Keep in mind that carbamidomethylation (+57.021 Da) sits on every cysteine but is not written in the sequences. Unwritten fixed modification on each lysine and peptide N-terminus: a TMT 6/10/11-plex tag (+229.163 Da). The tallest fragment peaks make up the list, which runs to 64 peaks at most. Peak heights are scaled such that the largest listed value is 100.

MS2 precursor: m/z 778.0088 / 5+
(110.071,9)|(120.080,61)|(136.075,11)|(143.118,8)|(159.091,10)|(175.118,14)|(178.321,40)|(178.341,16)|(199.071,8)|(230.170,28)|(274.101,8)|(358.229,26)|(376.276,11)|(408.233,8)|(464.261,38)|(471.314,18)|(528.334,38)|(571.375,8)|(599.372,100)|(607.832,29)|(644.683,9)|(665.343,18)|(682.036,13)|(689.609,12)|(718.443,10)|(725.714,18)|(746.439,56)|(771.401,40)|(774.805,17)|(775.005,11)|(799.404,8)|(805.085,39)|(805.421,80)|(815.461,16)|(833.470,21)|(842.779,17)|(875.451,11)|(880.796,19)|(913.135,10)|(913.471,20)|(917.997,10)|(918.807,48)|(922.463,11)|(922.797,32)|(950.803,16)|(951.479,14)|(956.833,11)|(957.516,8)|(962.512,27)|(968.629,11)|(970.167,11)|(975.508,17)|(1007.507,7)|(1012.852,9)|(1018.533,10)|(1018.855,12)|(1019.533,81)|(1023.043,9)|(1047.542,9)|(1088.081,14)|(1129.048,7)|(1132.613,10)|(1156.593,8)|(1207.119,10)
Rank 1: QIGAFSEGINNLTHMLKEDDMFKDFAAR
ID confidence: 99%
Modifications: only the fixed ones
Molecular formula: C164[13C]12H276N41[15N]3O50S2
Monoisotopic mass: 3885.0162 Da
Precursor error: -2.2 ppm
Matched intensity: 72%
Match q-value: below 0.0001
Source protein: Liprin-beta-1 (PPFIBP1, Q86W92)
Neutral mass: 3885.008 Da
Stretches of unproven order: L16-D19, M21-D24, F25-A27
Fragment matches: {"imm(H)": 110.07, "imm(F)": 120.08, "y1+": 175.12, "whole tag": 230.17, "internal SEG": 274.10, "b1+": 358.23, "y4+": 464.26, "b2+": 471.31, "b3+": 528.33, "a4+": 571.38, "b4+": 599.37, "y8++": 607.83, "y9++": 665.34, "y13+++": 682.04, "a5+": 718.44, "y14+++": 725.71, "b5+": 746.44, "y15+++": 771.40, "y16+++": 805.09, "y16+++ iso1": 805.42, "b6-H2O+": 815.46, "b6+": 833.47, "y17+++": 842.78, "y18+++": 880.80, "y19+++": 918.81, "b7+": 962.51, "y21+++": 975.51, "y22+++": 1018.53, "b8+": 1019.53, "y23+++": 1047.54, "y14++": 1088.08, "b9+": 1132.61, "y15++": 1156.59, "y16++": 1207.12}

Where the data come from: Sampled organism(s): Homo sapiens. Conditions of this sample: material: cultured cells. The proteins were cleaved with trypsin. Spectra were acquired by HCD fragmentation; the instrument was Orbitrap Fusion Lumos.